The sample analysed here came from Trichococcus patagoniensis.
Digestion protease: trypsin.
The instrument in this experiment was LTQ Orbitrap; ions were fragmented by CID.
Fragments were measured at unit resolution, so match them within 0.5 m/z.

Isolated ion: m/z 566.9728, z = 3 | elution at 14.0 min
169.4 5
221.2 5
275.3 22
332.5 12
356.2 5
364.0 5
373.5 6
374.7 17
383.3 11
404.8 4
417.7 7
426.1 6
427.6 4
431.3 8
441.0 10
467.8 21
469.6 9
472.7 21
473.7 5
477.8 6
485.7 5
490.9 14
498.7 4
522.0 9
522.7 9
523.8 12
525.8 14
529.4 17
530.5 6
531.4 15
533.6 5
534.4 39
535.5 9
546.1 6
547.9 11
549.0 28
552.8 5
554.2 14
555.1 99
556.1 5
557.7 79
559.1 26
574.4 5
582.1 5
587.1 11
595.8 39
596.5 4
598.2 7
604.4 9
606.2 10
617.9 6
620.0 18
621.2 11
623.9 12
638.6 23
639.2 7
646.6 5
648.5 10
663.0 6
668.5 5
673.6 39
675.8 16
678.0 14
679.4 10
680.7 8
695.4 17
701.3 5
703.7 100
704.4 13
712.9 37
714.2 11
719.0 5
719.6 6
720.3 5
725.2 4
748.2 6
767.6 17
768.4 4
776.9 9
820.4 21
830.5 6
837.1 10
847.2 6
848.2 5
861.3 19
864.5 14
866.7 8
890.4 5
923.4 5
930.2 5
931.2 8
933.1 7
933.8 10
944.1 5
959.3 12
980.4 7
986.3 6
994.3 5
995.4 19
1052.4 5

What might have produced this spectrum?
ESKGVHQITLDTDKK
Confidence in the match: 0.99
Other candidates: -

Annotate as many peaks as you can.
y_2 at 275.3 | b_9^2 at 490.9 | y_9^2 at 531.4 | b_11-H2O^2 at 595.8 | y_5 at 606.2 | b_6 at 638.6 | y_12^2 at 678.0 | b_13^2 at 712.9 | y_6 at 719.6 | y_7 at 820.4 | y_8 at 933.8

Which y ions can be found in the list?
y2, y5, y6, y7, y8, y9 and y12.

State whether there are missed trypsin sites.
Cleavage was missed after K3 and K14, for a total of 2.